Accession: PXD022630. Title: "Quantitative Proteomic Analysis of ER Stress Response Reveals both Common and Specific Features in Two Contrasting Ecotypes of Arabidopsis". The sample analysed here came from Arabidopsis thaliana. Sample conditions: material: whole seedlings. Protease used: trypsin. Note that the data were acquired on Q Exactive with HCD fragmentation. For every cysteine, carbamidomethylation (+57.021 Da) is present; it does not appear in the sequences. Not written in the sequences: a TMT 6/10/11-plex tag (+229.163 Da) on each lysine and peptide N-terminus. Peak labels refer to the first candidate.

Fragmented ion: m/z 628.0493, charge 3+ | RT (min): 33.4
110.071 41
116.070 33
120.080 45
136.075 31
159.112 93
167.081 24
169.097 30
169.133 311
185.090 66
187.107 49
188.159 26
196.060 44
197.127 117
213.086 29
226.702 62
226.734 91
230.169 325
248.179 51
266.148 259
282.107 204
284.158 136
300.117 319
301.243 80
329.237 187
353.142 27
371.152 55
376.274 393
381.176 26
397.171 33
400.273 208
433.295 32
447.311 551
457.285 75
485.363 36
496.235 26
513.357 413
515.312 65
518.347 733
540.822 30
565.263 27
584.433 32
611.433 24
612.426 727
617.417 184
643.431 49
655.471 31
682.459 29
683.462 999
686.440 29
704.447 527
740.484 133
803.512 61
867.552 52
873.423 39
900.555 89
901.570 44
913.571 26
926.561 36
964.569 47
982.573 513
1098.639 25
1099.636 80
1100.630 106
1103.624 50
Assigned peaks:
mz,ion
376.27,y1
447.31,y2
518.35,y3
617.42,y4
704.45,y5
803.51,y6
329.24,b1
400.27,b2
513.36,b3
612.43,b4
683.46,b5
867.55,b7
982.57,b8
686.44,y5-H2O
964.57,b8-H2O
301.24,a1
485.36,a3
584.43,a4
655.47,a5
159.11,internal VS-CO
167.08,internal PS-H2O
169.10,internal AP
169.13,internal PV-CO
185.09,internal PS
187.11,internal VS
197.13,internal PV
213.09,internal DP
266.15,internal PVS-H2O
282.11,internal PSD-H2O
284.16,internal PVS
300.12,internal PSD
371.15,internal APSD
397.17,internal PSDP
496.24,internal PSDPV
230.17,cleaved tag
Sequences that fit:
  VALVAPSDPVSVAAK	near certain
Monoisotopic mass: 1881.1341 Da
Precursor error: -4.3 ppm
Protein match: CBS domain-containing protein CBSCBSPB3 (CBSCBSPB3, Q9LF97)
Residues: 241-255
Species: Arabidopsis thaliana
Stretches of unproven order: P6-S7